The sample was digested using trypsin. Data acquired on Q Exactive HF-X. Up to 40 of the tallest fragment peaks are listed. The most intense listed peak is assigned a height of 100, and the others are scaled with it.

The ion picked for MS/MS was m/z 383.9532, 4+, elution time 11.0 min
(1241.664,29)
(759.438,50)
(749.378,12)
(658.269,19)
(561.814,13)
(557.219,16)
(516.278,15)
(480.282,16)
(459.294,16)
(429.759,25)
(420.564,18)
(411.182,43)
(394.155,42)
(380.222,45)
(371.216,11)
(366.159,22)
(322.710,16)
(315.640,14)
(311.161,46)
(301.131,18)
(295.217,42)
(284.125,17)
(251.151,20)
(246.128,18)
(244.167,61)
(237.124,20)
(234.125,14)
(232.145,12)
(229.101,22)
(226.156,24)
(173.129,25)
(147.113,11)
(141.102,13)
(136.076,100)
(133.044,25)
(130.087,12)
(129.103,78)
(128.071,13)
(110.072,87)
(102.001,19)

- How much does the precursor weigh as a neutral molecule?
  The m/z less the proton mass (1.00728), all multiplied by 4, is 1531.784 Da.

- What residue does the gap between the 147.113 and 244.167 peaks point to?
  The gap amounts to 97.054; the matching residue is proline (P) at residue mass 97.053.

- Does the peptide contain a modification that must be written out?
  Yes: carbamidomethylation on C1 and carbamidomethylation on K8.

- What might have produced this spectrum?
  C[Carbamidomethyl]LHYTVDK[Carbamidomethyl]SKPK, 85%

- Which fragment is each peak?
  {"imm. Y": 136.076, "imm. H": 110.072, "y(1)-H2O": 129.103, "y(2)": 244.167, "y(6)": 759.438, "y(6)^2": 380.222, "b(3)": 411.182, "y(10)-H2O": 1241.664, "a(1)": 133.044, "y(7)^2": 429.759, "y(2)-H2O": 226.156, "internal LH": 251.151, "a(2)": 246.128, "internal HY": 301.131, "y(10)^3": 420.564, "y(4)": 459.294, "y(5)^2": 322.710, "y(8)^2": 480.282, "internal DK[Carbamidomethyl]SK": 516.278, "y(9)^2": 561.814, "y(1)-NH3": 130.087, "y(6)-H2O^2": 371.216, "y(1)": 147.113}